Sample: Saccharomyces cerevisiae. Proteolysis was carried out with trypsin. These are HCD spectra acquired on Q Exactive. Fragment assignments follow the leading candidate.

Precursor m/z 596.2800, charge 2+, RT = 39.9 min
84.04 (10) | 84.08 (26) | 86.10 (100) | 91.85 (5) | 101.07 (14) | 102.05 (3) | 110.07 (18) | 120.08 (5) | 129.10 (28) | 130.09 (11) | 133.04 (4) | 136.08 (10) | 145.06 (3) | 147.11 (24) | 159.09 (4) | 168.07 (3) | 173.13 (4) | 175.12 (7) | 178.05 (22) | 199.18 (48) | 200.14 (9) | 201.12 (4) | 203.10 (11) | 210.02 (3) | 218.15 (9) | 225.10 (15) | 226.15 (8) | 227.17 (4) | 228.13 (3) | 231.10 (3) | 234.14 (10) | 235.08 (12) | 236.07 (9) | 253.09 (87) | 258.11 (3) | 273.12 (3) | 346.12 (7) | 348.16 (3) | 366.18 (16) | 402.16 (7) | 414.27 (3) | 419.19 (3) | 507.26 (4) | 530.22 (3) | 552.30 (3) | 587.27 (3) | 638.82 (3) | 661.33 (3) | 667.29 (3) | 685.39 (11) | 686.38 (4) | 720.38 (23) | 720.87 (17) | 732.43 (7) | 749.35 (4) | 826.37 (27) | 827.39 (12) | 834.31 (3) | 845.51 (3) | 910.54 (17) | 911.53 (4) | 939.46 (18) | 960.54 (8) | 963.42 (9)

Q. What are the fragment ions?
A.
84.08 → immonium K-NH3
86.10 → immonium L/I
110.07 → immonium H
129.10 → y(1)-H2O+
130.09 → y(1)-NH3+
133.04 → immonium C(cam)
147.11 → y(1)+
173.13 → IS-CO internal
201.12 → IS internal
225.10 → a(2)+
234.14 → y(2)+
235.08 → b(2)-H2O+
253.09 → b(2)+
348.16 → b(3)-H2O+
366.18 → b(3)+
507.26 → y(4)+
587.27 → prec-H2O++
667.29 → b(6)-H2O+
826.37 → y(7)+
939.46 → y(8)+

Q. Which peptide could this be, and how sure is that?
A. DHISTMC[Carbamidomethyl]LSK, probability 99%

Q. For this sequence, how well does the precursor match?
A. +2.6 ppm, based on a calculated m/z of 596.2785.